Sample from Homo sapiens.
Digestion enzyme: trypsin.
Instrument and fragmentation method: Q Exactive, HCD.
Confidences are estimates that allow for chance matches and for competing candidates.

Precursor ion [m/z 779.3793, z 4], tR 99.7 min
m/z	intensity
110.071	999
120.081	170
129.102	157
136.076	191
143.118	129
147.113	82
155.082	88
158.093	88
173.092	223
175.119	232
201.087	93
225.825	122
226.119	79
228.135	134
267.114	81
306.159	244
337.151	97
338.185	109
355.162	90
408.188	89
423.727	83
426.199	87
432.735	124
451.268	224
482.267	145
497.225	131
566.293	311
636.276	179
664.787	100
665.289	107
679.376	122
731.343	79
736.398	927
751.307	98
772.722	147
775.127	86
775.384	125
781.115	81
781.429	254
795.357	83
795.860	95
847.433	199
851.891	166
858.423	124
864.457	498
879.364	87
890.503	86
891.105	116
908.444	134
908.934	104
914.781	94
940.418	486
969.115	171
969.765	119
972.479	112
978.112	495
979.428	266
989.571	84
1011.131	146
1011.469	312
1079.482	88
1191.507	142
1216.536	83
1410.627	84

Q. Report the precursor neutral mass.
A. Multiplying (m/z − 1.00728) by 4 gives a neutral mass of 3113.488 Da.

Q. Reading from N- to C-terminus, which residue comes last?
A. Arginine (R)

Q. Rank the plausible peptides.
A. EAATAVEQEKEILLEMIHSIQN[Deamidated]SQDMR
Conf.: confident

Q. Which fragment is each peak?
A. 110.071 (imm(H)), 306.159 (y2), 175.119 (y1), 451.268 (int(IHSI)), 173.092 (a2), 636.276 (y5), 851.891 (y14²⁺), 908.444 (y15²⁺), 775.384 (prec-NH3⁴⁺ iso1), 891.105 (y22³⁺), 751.307 (y6), 795.860 (y13²⁺ iso1), 914.781 (y23³⁺), 201.087 (b2), 355.162 (b4-H2O), 158.093 (y1-NH3), 1079.482 (y9), 879.364 (y7), 426.199 (b5-H2O), 775.127 (prec-NH3⁴⁺), 1216.536 (y10), 795.357 (y13²⁺)

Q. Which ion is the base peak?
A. At m/z 110.071 the ion is imm(H), which denotes the immonium ion of histidine.